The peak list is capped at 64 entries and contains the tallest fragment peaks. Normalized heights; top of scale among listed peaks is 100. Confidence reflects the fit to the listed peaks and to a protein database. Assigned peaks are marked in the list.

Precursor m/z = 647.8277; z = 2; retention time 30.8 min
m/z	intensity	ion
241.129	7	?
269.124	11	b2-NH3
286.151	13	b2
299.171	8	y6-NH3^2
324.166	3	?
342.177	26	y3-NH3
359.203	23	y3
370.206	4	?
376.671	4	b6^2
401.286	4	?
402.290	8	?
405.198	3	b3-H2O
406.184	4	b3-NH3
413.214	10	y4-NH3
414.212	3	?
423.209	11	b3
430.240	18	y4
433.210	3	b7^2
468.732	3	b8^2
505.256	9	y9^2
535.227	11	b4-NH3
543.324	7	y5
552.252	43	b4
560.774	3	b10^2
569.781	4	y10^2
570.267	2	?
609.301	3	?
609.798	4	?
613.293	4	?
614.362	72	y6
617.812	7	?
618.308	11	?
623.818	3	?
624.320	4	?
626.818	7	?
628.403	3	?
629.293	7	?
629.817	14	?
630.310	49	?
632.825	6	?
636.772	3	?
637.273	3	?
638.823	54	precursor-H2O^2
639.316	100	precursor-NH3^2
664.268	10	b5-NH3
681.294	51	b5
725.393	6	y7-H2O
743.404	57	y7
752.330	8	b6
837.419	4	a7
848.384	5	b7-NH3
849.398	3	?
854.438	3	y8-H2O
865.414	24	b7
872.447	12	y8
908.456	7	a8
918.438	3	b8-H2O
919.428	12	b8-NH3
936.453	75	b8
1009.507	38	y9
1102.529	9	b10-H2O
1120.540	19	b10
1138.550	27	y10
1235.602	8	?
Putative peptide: RQ[Deamidated]HEEALAPSR (99%)
Mods: deamidation on Q2
Chemical formula: C53H87N19O19
Calculated mass: 1293.6426 Da
Precursor mass error: -1.3 ppm
Intensity explained: 83%

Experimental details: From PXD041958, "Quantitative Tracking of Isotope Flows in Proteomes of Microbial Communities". Protein cleavage by trypsin. Instrument: LTQ Orbitrap Velos, CID.